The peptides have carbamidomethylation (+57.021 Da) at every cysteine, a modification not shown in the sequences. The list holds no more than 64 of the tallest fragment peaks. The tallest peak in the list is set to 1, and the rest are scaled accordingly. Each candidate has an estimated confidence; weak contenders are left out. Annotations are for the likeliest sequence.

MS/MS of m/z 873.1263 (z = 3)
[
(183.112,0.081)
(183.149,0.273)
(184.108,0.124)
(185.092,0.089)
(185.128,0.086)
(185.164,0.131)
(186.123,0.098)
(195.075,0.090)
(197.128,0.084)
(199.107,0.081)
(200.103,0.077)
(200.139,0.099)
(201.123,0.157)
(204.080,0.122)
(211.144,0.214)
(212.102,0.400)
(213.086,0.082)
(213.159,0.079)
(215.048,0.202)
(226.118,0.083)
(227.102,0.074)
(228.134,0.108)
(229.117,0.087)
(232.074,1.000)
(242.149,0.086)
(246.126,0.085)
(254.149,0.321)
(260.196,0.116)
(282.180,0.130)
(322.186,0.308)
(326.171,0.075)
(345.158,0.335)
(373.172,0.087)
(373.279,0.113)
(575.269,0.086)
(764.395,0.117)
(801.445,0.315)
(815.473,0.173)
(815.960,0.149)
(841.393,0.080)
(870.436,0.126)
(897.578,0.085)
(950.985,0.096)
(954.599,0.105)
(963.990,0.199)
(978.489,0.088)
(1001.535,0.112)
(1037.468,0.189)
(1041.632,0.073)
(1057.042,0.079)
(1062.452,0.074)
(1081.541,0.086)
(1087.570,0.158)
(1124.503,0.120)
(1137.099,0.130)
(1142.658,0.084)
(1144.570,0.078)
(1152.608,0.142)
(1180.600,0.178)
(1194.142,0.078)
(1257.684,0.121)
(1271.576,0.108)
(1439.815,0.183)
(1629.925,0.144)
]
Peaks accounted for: y2 at 260.20; y3 at 373.28; y8 at 897.58; y9 at 954.60; y10 at 1041.63; y11 at 1142.66; y12 at 1257.68; y15 at 1629.93; y15 2+ at 815.47; y19 2+ at 1001.54; y21 2+ at 1087.57; y22 2+ at 1137.10; b2 at 232.07; b3 at 345.16; a2 at 204.08; internal VGDT at 373.17
Best candidate: ACIVGDTVGDPFKDTSGPSLNILIK
Reliability: 0.99
Modifications: only the fixed ones; Precursor mass error: +3.9 ppm; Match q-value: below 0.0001; Protein: H(+)-exporting diphosphatase (PTTT1_LOCUS30830, A0A8J9TFN5); Position in protein: 30-54; Species: Phaeodactylum tricornutum; Neutral mass: 2616.357 Da; Order taken from the database: A1-C2, G5-D6, T7-D10, P11-K13, P18-I22, I24-K25

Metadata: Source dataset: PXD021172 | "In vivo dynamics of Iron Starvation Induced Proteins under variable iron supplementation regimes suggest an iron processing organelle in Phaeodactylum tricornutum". Organism(s): Phaeodactylum tricornutum. The enzyme used for digestion was trypsin. Data were collected on Q Exactive Plus.